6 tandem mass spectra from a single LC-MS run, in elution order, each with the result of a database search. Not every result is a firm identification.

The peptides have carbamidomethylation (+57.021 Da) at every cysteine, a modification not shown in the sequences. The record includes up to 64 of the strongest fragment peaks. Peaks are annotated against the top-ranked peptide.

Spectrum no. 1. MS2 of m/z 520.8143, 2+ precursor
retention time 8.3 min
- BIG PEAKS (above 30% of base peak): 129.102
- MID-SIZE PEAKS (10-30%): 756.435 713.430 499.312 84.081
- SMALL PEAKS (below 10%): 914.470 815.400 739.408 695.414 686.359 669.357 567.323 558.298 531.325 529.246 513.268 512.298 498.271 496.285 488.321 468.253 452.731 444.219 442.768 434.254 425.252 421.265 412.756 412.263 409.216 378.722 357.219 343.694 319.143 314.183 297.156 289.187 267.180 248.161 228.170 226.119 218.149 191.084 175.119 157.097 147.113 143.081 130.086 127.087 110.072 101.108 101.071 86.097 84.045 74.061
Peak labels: 84.045: Imm-Q-NH3, 84.081: Imm-K-NH3, 101.071: Imm-Q, 101.108: Imm-K, 129.102: y1-H2O, 130.086: y1-NH3, 147.113: y1, 218.149: y2, 289.187: y3, 357.219: y7++, 412.756: y8-NH3++, 421.265: y8++, 425.252: b4, 488.321: y5, 512.298: parent-NH3++, 713.430: y7
What it could be: {"(+43.01)-GVKPQAKAAK": "99%"}
Bond coverage: 7 of 9
Order not shown by the fragments: G1-V2, A6-K7

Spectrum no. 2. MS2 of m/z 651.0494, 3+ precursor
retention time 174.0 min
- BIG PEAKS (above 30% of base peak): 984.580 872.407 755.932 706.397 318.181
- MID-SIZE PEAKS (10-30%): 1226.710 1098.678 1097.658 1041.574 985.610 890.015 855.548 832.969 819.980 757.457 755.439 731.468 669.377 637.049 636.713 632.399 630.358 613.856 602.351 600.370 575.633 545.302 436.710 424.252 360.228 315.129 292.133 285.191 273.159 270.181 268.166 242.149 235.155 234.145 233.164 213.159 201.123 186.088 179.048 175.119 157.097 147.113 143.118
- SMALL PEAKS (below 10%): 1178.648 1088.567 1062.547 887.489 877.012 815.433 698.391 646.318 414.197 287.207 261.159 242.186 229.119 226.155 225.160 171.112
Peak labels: 147.113: y1, 234.145: y2, 268.166: int PGI, 270.181: int GIV, 285.191: a3, 315.129: int GQE, 414.197: int VGQE, 424.252: b4-NH3, 600.370: y6, 613.856: y11++, 669.377: y12-NH3++, 706.397: y13++, 755.932: y14++, 819.980: y15++, 855.548: y8, 984.580: y9, 1097.658: y10, 1178.648: b11-NH3, 1226.710: y11
What it could be: {"(+43.01)-GVLKVGQEIEVRPGIVSK": "95%"}
Bond coverage: 10 of 17
Order not shown by the fragments: G1-L3, G6-Q7, V11-R12, P13-V16

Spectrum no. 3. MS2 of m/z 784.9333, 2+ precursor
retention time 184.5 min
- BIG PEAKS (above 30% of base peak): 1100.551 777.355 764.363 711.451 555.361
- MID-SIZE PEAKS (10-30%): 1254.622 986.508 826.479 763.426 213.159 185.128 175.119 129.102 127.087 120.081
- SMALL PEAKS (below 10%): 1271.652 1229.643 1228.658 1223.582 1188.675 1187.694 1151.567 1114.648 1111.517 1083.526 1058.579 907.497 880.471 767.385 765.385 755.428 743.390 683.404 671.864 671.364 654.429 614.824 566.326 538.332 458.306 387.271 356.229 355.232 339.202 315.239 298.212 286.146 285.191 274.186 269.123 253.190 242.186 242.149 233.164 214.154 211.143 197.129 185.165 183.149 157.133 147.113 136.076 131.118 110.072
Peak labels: 129.102: a1, 157.133: int AI-CO, 175.119: y1, 185.128: int AI, 185.165: int LV-CO, 197.129: int VP, 213.159: int LV, 242.186: int IK, 274.186: y2, 356.229: y7++, 387.271: y3, 458.306: y4, 538.332: y5-NH3, 555.361: y5, 566.326: b5-NH3, 614.824: y11++, 654.429: y6, 671.364: y12++, 671.864: y12++ isotope, 711.451: y7, 743.390: b6, 826.479: y8, 986.508: y9, 1083.526: y10-NH3, 1100.551: y10
What it could be: {"(+43.01)-IAIKNCDGVPALVR": "80%", "IAIK(+43.01)NCDGVPALVR": "15%"}
Localization is not certain.

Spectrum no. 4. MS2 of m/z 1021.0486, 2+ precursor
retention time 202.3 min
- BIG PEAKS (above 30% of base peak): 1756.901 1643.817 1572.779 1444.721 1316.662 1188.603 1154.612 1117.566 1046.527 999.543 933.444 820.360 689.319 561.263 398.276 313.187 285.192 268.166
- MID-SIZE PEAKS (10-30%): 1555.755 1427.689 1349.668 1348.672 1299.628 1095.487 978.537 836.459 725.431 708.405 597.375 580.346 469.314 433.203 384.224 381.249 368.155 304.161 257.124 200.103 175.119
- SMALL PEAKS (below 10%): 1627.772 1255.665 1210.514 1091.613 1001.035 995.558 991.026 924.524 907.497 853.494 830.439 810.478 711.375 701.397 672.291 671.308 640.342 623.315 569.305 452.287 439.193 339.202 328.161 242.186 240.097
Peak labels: 175.119: y1, 200.103: int AQ, 242.186: int KL, 257.124: int QQ, 268.166: b2-NH3, 285.192: b2, 304.161: y2, 313.187: int LAQ, 328.161: int AQQ, 381.249: b3-NH3, 384.224: int QAAL, 398.276: b3, 433.203: y3, 452.287: b4-NH3, 469.314: b4, 561.263: y4, 580.346: b5-NH3, 597.375: b5, 671.308: y5-H2O, 672.291: y5-NH3, 689.319: y5, 708.405: b6-NH3, 725.431: b6, 820.360: y6, 836.459: b7-NH3, 853.494: b7, 907.497: b8-NH3, 924.524: b8, 933.444: y7, 978.537: b9-NH3, 995.558: b9, 1046.527: y8, 1091.613: b10-NH3, 1117.566: y9, 1188.603: y10, 1299.628: y11-NH3, 1316.662: y11, 1427.689: y12-NH3, 1444.721: y12, 1555.755: y13-NH3, 1572.779: y13, 1643.817: y14, 1756.901: y15
What it could be: {"(+43.01)-LKLAQQQAALLMQQEER": "99%"}
Bond coverage: 15 of 16
Order not shown by the fragments: L1-K2

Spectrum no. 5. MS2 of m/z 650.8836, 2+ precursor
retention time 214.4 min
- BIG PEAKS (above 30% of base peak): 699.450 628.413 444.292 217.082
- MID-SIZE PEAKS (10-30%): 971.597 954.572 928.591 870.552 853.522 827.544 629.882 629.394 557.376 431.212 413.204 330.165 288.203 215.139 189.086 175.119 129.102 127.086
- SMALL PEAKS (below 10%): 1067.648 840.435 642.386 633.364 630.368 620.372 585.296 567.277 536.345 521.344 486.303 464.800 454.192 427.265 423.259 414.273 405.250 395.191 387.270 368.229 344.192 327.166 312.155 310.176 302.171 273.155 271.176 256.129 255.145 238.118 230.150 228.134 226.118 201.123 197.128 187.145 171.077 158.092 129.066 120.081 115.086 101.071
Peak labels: 158.092: y1-NH3, 175.119: y1, 187.145: int IT-CO, 189.086: a2, 197.128: int IT-H2O, 215.139: int IT, 217.082: b2, 255.145: int TK(+43.01)-H2O, 271.176: y2-NH3, 273.155: int TK(+43.01), 288.203: y2, 302.171: a3, 312.155: b3-H2O, 330.165: b3, 344.192: int TK(+43.01)A, 387.270: y3, 413.204: b4-H2O, 427.265: y4-NH3, 431.212: b4, 444.292: y4, 486.303: y9++, 557.376: y5, 628.413: y6, 699.450: y7, 853.522: y8-NH3, 870.552: y8, 954.572: y9-NH3, 971.597: y9, 1067.648: y10-NH3
What it could be: {"TDITK(+43.01)AALGVLR": "99%"}
Bond coverage: 10 of 11
Order not shown by the fragments: T1-D2

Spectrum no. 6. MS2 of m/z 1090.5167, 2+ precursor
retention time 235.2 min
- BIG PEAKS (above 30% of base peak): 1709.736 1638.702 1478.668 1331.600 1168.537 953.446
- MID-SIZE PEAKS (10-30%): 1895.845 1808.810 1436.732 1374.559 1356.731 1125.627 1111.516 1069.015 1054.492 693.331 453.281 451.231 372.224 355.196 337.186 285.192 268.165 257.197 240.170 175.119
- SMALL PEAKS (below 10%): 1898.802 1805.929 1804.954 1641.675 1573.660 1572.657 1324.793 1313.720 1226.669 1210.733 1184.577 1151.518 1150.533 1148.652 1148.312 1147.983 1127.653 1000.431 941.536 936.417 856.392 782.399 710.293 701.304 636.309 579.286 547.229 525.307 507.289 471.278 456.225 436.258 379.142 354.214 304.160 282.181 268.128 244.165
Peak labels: 175.119: y1, 257.197: a2, 268.165: b2-NH3, 285.192: b2, 304.160: y2, 354.214: b3-H2O, 355.196: b3-NH3, 372.224: b3, 379.142: int ACF, 451.231: y3, 453.281: b4-H2O, 525.307: b5-NH3, 579.286: y4, 636.309: y5, 693.331: y6, 856.392: y7, 936.417: y8-NH3, 953.446: y8, 1054.492: y9, 1111.516: y10, 1150.533: y11-H2O, 1151.518: y11-NH3, 1168.537: y11, 1331.600: y12, 1478.668: y13, 1638.702: y14, 1709.736: y15, 1808.810: y16, 1895.845: y17
What it could be: {"(+43.01)-KLSVACFYGGTPYGGQFER": "99%"}
Bond coverage: 17 of 18
Order not shown by the fragments: K1-L2

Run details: Biological source: Homo sapiens. Sample details: strain: LoVo. The proteins underwent trypsin digestion. Fragmented using HCD.